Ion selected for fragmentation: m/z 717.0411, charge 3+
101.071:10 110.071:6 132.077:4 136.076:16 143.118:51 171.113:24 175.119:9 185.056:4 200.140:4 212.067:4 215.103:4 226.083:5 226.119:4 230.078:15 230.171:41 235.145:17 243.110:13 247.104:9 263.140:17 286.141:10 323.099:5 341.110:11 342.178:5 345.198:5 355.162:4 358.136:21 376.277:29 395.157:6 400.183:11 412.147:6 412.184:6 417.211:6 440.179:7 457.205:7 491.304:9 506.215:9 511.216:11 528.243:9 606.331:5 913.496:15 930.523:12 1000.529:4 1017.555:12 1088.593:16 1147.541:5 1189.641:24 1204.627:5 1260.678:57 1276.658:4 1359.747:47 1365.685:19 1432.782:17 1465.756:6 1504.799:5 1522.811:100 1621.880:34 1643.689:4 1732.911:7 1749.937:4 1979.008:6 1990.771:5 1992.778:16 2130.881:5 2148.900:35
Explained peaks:
ion	m/z
imm Q	101.07
imm Y	136.08
a2	143.12
b2	171.11
internal VD	215.10
internal DN	230.08
whole tag	230.17
internal VY-CO	235.15
internal NQ	243.11
internal VY	263.14
b3	286.14
internal NQV	342.18
internal DNQ	358.14
y1	376.28
b4	400.18
internal VDNQ	457.21
y2	491.30
b5-NH3	511.22
b5	528.24
y3	606.33
y6-NH3	913.50
y6	930.52
y7-NH3	1000.53
y7	1017.56
y8	1088.59
y9	1189.64
y10	1260.68
y11	1359.75
y12-H2O	1504.80
y12	1522.81
y13	1621.88
y14-NH3	1732.91
y14	1749.94
y16	1979.01
Candidates:
* AVDNQVYVATASPARDDK(+229.16), firm, 99%
Modified residues: a TMT 6/10/11-plex tag on K18 | Cleavages seen: 14 of 17 | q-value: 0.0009 | Protein's organism: Homo sapiens | Precursor neutral mass: 2148.101 Da | Stretches of unproven order: A1-V2, P13-R15

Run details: Source species: Homo sapiens. Enzyme used for proteolysis: trypsin. The instrument in this experiment was Q Exactive HF-X. Peaks come from MaxQuant's processed lists, in which most multiply charged fragments are given as 1+.